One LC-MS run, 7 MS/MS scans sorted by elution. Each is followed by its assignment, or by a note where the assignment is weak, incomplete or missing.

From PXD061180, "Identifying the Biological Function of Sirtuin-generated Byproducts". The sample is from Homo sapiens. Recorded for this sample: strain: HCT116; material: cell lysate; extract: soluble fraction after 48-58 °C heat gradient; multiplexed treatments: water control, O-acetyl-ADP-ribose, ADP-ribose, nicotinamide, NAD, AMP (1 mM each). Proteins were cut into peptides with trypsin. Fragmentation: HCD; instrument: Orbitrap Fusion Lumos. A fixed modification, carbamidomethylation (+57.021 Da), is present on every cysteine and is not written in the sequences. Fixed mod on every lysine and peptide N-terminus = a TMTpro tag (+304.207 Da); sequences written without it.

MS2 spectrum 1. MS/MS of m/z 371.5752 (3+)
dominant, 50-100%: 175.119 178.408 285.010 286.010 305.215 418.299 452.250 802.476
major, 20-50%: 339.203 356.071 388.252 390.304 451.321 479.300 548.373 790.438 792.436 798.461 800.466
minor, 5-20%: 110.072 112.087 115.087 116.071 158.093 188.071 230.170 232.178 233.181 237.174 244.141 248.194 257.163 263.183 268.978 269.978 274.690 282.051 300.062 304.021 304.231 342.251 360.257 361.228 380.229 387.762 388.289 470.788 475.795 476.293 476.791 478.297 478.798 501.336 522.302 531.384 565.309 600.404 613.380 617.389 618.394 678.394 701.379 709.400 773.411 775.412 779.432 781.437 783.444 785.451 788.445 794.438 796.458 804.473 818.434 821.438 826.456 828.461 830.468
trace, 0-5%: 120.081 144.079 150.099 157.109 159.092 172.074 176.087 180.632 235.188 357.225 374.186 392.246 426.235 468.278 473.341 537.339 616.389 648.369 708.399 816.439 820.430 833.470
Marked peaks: nothing assigned
Call: none found

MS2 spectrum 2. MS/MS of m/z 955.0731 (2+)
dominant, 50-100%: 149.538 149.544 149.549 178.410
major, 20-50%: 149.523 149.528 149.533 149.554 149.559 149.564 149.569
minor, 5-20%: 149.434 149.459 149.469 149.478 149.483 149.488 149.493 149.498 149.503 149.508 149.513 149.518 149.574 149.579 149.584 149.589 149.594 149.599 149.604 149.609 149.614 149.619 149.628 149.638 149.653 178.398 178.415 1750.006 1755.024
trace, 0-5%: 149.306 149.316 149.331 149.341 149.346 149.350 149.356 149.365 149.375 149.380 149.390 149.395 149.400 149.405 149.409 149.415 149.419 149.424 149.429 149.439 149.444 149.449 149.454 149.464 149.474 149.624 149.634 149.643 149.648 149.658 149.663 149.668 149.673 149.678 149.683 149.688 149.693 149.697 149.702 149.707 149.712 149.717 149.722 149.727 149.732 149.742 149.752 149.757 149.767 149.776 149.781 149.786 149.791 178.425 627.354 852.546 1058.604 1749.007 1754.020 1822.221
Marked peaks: nothing assigned
Call: unassigned

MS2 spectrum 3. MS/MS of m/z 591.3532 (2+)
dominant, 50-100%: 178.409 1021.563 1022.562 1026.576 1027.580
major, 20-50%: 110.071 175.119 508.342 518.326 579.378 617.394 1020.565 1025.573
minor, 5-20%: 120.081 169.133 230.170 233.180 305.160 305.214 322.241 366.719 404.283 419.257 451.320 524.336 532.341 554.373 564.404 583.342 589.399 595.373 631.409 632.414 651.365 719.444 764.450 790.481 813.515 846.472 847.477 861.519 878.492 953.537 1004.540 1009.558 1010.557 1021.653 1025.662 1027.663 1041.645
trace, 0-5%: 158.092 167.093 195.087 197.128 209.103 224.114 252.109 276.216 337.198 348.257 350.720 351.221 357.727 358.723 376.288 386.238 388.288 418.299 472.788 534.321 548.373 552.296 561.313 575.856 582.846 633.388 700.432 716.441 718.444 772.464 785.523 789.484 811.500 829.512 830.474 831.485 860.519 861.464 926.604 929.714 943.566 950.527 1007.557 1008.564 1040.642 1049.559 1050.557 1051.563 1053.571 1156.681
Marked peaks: nothing assigned
Call: none found

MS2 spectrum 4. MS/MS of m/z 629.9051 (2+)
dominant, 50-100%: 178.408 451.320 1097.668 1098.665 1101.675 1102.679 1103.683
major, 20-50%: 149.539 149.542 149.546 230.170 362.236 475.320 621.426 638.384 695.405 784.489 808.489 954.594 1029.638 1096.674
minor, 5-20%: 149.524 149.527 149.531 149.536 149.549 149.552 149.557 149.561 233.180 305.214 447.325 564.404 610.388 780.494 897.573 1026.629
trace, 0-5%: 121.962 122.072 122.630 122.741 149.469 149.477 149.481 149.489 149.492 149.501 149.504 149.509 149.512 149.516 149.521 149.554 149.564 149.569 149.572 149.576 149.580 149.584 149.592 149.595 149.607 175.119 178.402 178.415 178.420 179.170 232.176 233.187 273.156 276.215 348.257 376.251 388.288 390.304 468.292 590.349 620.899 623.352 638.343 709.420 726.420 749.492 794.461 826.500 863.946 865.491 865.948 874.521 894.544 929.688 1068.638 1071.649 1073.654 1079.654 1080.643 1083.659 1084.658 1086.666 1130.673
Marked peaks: nothing assigned
Call: not identified

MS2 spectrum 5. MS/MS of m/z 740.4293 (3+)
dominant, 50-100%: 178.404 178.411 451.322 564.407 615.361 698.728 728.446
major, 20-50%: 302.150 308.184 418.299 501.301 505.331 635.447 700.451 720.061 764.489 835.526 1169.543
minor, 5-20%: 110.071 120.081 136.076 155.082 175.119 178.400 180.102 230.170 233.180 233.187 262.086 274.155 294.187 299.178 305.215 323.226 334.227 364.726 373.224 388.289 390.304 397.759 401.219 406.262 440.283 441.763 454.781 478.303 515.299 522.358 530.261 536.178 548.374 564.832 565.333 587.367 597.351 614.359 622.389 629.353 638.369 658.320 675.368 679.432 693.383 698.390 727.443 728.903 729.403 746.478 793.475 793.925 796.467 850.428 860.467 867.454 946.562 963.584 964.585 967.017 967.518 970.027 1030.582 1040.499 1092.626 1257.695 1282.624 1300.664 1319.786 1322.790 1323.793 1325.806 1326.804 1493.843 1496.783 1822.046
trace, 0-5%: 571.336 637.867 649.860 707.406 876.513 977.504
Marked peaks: nothing assigned
Call: no confident match

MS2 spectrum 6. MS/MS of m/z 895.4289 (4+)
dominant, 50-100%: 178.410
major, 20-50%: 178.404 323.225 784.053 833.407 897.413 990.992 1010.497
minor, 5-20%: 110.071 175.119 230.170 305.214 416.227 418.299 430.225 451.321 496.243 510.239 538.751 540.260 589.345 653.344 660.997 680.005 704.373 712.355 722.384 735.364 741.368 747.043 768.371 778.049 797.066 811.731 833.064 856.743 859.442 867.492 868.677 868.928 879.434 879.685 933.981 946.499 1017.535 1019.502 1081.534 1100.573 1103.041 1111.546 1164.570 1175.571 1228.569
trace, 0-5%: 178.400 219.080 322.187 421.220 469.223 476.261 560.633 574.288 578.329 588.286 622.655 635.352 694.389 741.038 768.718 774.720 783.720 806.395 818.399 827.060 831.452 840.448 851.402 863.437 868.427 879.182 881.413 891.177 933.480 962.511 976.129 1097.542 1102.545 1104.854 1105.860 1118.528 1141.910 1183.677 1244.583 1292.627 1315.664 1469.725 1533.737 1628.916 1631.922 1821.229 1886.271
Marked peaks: nothing assigned
Call: not identified

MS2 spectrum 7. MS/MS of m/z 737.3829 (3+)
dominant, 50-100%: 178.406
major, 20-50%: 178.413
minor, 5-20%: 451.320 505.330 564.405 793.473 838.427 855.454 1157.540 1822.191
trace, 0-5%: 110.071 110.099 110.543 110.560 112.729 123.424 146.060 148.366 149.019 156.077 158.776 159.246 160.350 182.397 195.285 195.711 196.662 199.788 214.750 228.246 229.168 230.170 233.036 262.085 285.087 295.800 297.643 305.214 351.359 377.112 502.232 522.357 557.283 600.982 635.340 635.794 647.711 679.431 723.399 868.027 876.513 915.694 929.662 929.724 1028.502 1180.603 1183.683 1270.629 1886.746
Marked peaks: nothing assigned
Call: unidentified